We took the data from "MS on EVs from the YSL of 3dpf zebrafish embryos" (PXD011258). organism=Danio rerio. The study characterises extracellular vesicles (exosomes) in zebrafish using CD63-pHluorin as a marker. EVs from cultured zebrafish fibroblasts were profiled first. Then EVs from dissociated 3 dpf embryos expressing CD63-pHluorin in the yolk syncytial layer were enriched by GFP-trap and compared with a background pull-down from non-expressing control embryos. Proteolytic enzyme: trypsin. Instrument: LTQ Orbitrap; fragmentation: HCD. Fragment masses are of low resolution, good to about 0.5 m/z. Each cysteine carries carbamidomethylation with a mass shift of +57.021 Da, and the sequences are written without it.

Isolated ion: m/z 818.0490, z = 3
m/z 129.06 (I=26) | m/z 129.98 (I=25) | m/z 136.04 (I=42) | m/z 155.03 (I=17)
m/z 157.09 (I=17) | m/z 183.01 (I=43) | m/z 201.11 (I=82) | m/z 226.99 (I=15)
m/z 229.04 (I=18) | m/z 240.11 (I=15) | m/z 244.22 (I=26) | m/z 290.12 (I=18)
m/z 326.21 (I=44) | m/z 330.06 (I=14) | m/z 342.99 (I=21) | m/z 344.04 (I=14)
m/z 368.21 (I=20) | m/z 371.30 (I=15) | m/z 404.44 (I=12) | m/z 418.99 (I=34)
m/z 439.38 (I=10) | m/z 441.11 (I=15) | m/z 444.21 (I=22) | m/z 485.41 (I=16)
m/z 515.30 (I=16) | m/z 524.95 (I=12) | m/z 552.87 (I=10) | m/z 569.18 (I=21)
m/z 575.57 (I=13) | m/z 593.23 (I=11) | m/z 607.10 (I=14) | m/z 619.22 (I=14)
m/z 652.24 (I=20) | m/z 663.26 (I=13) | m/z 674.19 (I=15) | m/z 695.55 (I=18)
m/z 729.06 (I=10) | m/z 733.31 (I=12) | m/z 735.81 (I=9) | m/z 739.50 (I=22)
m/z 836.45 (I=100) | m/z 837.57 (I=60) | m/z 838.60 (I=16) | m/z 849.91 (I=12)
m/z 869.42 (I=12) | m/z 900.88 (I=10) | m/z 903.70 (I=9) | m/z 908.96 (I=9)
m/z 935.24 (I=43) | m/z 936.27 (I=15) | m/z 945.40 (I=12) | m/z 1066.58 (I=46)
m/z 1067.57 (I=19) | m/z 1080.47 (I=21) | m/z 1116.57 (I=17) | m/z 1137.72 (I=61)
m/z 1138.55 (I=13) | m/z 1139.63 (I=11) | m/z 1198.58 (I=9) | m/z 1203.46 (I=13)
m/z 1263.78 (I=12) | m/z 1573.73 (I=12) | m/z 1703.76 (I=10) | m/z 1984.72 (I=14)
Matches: {"[+42.0106]-SVDDYQECYLAMVPSHAVVAR": "80%"}
Observed mass: 2451.125 Da
Fragment annotation: 836.45 = y8, 201.11 = a2, 1137.72 = y11, 837.57 = y8 isotope, 1066.58 = y10, 326.21 = b3-H2O, 935.24 = y9, 136.04 = imm. Y, 418.99 = y8^2+, 444.21 = y4, 739.50 = y7, 569.18 = y11^2+, 652.24 = y6, 1067.57 = y10 isotope, 229.04 = b2, 157.09 = y1-H2O, 515.30 = y5, 936.27 = y9 isotope, 441.11 = b4-H2O, 1138.55 = y11 isotope, 1573.73 = y14, 524.95 = y10-H2O^2+, 733.31 = b6-NH3, 900.88 = b15^2+